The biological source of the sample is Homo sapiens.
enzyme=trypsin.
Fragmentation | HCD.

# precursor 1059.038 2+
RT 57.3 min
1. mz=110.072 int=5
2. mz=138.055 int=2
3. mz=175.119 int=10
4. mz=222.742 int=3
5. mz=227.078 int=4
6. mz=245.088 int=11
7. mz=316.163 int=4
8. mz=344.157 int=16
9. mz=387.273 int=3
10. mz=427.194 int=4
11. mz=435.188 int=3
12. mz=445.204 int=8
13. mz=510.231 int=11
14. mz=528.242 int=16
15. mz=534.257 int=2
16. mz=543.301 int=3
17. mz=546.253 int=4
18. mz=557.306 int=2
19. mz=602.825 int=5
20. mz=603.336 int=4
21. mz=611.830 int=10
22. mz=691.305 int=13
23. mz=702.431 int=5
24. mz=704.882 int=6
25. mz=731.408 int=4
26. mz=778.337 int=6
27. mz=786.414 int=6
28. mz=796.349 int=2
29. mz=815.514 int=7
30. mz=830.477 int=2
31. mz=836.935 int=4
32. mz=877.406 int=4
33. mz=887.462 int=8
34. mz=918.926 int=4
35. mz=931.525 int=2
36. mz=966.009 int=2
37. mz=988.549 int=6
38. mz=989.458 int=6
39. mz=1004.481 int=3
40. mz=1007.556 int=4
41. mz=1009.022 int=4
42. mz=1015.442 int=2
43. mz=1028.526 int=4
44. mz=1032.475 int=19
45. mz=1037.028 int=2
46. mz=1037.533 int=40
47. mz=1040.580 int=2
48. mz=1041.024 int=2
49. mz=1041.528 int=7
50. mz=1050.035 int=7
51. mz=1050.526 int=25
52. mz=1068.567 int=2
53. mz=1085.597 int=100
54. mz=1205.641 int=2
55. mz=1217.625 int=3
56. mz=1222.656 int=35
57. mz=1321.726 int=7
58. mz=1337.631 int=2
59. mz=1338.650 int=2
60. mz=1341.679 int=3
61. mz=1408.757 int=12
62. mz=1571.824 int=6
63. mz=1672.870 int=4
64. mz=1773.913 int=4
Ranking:
  [+43.0058]-GSGVTTYSVHPGTVQSELVR, 0.99
Theoretical neutral mass: 2116.0549 Da
Share of listed intensity explained: 76%
Cleavages seen: 15 of 19
From protein: Retinol dehydrogenase 11 (RDH11, Q8TC12)
Residues: 222-241
Organism: Homo sapiens
Precursor neutral mass: 2116.061 Da
Order taken from the database: S2-G3, Q15-E17, L18-V19
Explained peaks: 110.072 [immonium H], 175.119 [y1], 227.078 [b3-H2O], 245.088 [b3], 316.163 [a4], 344.157 [b4], 387.273 [y3], 427.194 [b5-H2O], 445.204 [b5], 528.242 [b6-H2O], 543.301 [y10++], 546.253 [b6], 602.825 [y11-H2O++], 611.830 [y11++], 691.305 [b7-H2O], 704.882 [y13++], 731.408 [y6], 778.337 [b8-H2O], 786.414 [y14++], 796.349 [b8], 830.477 [y7], 836.935 [y15++], 877.406 [b9-H2O], 887.462 [y16++], 931.525 [y8], 988.549 [y9], 1004.481 [a10], 1009.022 [y19++], 1032.475 [b10], 1050.035 [prec-H2O++], 1050.526 [prec-NH3++], 1068.567 [y10-NH3], 1085.597 [y10], 1222.656 [y11], 1321.726 [y12], 1408.757 [y13], 1571.824 [y14], 1672.870 [y15], 1773.913 [y16]